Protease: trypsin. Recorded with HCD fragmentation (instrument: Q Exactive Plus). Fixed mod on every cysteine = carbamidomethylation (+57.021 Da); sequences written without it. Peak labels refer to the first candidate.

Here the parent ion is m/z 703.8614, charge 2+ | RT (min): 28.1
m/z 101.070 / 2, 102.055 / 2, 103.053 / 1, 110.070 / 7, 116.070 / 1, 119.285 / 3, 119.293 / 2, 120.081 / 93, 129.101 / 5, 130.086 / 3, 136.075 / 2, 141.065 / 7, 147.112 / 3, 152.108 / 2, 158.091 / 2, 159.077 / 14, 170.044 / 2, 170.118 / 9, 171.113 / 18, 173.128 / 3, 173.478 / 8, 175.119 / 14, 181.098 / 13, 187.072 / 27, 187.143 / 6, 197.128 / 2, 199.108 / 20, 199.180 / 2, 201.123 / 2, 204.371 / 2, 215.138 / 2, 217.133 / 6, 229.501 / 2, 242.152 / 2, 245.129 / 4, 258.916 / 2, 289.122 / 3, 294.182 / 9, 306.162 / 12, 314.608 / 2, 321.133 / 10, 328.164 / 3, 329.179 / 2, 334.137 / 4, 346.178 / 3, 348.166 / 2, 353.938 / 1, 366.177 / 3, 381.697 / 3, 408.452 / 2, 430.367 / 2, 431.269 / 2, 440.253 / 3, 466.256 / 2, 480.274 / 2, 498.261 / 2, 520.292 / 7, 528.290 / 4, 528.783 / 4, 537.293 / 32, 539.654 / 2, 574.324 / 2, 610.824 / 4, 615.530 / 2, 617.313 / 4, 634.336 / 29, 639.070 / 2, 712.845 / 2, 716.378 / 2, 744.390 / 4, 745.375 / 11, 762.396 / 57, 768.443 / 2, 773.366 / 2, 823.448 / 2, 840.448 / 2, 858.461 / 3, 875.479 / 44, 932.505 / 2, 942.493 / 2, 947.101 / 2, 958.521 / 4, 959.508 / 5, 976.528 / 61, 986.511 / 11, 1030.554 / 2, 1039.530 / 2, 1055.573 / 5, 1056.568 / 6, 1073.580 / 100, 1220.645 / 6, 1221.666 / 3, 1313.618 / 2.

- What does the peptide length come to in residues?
  11 residues.

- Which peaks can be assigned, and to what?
  175.119 (y1+), 306.162 (y2+), 520.292 (y3+), 634.336 (y4+), 762.396 (y5+), 381.697 (y5++), 875.479 (y6+), 976.528 (y7+), 1073.580 (y8+), 537.293 (y8++), 1220.645 (y9+), 610.824 (y9++), 187.072 (b2+), 334.137 (b3+), 158.091 (y1-NH3+), 617.313 (y4-NH3+), 745.375 (y5-NH3+), 958.521 (y7-H2O+), 959.508 (y7-NH3+), 1055.573 (y8-H2O+), 528.290 (y8-H2O++), 528.783 (y8-NH3++), 159.077 (a2+), 171.113 (int. PT-CO), 181.098 (int. PT-H2O), 187.143 (int. TL-CO), 197.128 (int. TL-H2O), 199.108 (int. PT), 215.138 (int. TL), 217.133 (int. FP-CO), 242.152 (int. LQ), 245.129 (int. FP), 346.178 (int. K(hib)M), 440.253 (int. PTLQ), 101.070 (Imm-Q), 102.055 (Imm-E), 120.081 (Imm-F)

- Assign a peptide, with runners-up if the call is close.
  GEFPTLQNK(hib)MR
Reliability: high

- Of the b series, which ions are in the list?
  b2 and b3.

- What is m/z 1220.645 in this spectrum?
  The ion y9+ accounts for m/z 1220.645: the last 9 residues (FPTLQNKMR), charge 1+.